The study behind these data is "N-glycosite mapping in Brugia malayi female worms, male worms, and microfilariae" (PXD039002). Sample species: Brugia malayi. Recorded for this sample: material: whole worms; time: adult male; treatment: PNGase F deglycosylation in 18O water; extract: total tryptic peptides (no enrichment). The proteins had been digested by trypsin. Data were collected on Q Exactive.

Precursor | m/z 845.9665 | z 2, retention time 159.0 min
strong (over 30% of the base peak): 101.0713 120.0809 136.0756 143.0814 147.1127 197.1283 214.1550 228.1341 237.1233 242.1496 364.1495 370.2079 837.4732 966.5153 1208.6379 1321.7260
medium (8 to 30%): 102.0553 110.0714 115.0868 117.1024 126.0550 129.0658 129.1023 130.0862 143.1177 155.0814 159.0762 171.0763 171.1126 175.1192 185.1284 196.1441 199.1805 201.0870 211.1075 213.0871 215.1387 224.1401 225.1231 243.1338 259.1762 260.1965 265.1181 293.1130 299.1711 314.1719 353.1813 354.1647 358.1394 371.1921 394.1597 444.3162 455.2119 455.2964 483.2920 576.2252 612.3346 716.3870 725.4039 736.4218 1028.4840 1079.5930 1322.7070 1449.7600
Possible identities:
  AAVQIEIETYEALIK (almost certain, 99%)
Modified residues: none | Theoretical neutral mass: 1689.9189 Da | Cleavages seen: 11 of 14 | Protein match: Bm13903 (Bm13903, A0A0H5SA45) | Protein positions: 211-225 | Observed mass: 1689.918 Da
Marked peaks: 228.1341 = int VQ | 1208.6379 = y(10) | 136.0756 = imm. Y | 242.1496 = b(3) | 101.0713 = imm. Q | 143.0814 = b(2) | 370.2079 = b(4) | 147.1127 = y(1) | 966.5153 = y(8) | 1321.7260 = y(11) | 237.1233 = int TY-CO | 837.4732 = y(7) | 214.1550 = a(3) | 364.1495 = int YEA | 243.1338 = int IE | 260.1965 = y(2) | 102.0553 = imm. E | 1079.5930 = y(9) | 115.0868 = a(2) | 129.1023 = y(1)-H2O | 215.1387 = int IE-CO | 483.2920 = b(5) | 444.3162 = y(4) | 716.3870 = y(12)-H2O 2+ | 293.1130 = int YE | 130.0862 = y(1)-NH3 | 265.1181 = int TY | 201.0870 = int EA | 185.1284 = int AL | 225.1231 = int IE-H2O | 299.1711 = int AVQ | 394.1597 = int ETY | 143.1177 = int AV-CO | 371.1921 = int QIE | 455.2964 = a(5) | 612.3346 = b(6) | 224.1401 = b(3)-H2O | 353.1813 = b(4)-NH3 | 736.4218 = y(6) | 171.1126 = int AV | 314.1719 = int EAL